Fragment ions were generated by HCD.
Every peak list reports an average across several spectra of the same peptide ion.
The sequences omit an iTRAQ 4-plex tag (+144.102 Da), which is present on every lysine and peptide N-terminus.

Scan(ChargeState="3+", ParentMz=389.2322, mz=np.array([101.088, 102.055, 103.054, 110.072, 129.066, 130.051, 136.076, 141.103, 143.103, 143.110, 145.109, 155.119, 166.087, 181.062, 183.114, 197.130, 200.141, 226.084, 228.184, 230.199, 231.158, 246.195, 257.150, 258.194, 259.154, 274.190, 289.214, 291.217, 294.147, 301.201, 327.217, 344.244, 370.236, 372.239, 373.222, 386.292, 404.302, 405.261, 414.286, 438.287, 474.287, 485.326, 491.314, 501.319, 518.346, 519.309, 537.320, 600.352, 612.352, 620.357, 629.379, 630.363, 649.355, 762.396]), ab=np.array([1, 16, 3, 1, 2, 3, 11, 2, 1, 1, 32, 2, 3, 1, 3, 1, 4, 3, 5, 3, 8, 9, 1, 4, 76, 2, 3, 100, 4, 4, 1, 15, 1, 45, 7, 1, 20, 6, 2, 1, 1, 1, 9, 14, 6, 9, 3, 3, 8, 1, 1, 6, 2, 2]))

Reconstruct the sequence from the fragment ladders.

The precursor ion at m/z 389.2322 carries charge 3+, so its neutral mass is 1164.675 Da.

Reading from the C-terminal end, the y series starts at water plus a proton (19.018):
y1 291.217: +272.199 = K(+144.10)
y2 404.302: +113.085 = L/I
y3 518.346: +114.044 = N
MH+ - last y ion: 647.34 = residues left unassigned

b ions, from the N-terminus, starting at a proton (1.007):
b1 259.154: +258.147 = N with the terminal +144.10
b2 372.239: +113.085 = L/I
b3 519.309: +147.070 = F
b5 762.396: +243.087 = a gap that fits D + Q, or E + N, or G + W (order open)
Taking water and the last b ion from MH+ leaves 385.28 = a gap that fits K(+144.10) + L/I (order open)

Across the two ladders, b 519.309 to the complement of y 518.346: 129.03 = E

This spectrum was matched to NLFENLK, which has a computed mass of 1164.675 Da. These steps cannot tell L from I.

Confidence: very high, 99%
Fragment matches: 102.055 immonium E, 145.109 cleaved tag, 231.158 a1, 259.154 b1, 274.190 y1-NH3, 291.217 y1, 344.244 a2, 372.239 b2, 386.292 y2-H2O, 404.302 y2, 491.314 a3, 501.319 y3-NH3, 518.346 y3, 519.309 b3, 629.379 y4-H2O, 630.363 y4-NH3, 762.396 b5